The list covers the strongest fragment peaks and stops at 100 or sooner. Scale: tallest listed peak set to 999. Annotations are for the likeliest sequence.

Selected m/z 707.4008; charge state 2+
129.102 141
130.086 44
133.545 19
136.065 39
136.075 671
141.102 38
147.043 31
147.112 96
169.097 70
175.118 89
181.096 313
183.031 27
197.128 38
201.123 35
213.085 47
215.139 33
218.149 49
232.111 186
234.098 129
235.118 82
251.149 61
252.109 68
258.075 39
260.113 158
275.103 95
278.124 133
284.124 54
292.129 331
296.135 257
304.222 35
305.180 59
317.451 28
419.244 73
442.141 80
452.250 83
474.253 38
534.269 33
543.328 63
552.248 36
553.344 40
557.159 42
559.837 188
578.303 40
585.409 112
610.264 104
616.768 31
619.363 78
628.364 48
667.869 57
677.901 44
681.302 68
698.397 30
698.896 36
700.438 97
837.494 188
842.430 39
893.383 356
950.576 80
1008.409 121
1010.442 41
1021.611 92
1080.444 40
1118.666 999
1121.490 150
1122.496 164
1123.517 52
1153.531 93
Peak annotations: 175.118: y1 +R, 585.409: y5, 700.438: y6 +D, 837.494: y7 +H, 419.244: y7(2+), 950.576: y8 +I, 1021.611: y9 +A, 1118.666: y10 +P, 559.837: y10(2+), 628.364: y11(2+) +H, 296.135: b3 +GTH, 619.363: y11-H2O(2+), 278.124: b3-H2O, 698.397: precursor-H2O(2+), 698.896: precursor-NH3(2+), 534.269: PAIHD internal
Candidate: GTHPAIHDILALR
Assignment confidence: 99%
Modifications: none
Theoretical neutral mass: 1412.7888 Da
Precursor mass error: -1.3 ppm
Protein: LETM1 domain-containing protein 1 (LETMD1, Q6P1Q0)
Position in protein: 224-236
Taxon: Homo sapiens
Residues whose order the peaks leave open: G1-T2, I9-L12

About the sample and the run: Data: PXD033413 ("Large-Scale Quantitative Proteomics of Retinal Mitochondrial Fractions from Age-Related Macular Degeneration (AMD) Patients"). The sample is from Homo sapiens. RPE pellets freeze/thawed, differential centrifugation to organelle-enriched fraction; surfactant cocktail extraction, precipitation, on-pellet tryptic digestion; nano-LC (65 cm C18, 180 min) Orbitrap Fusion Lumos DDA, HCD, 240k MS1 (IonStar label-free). Recorded for this sample: material: retinal pigment epithelium, organelle-enriched fraction; clinical group: early AMD (Minnesota Grading System stage 2). For digestion, trypsin was used. The data come from Orbitrap Fusion Lumos.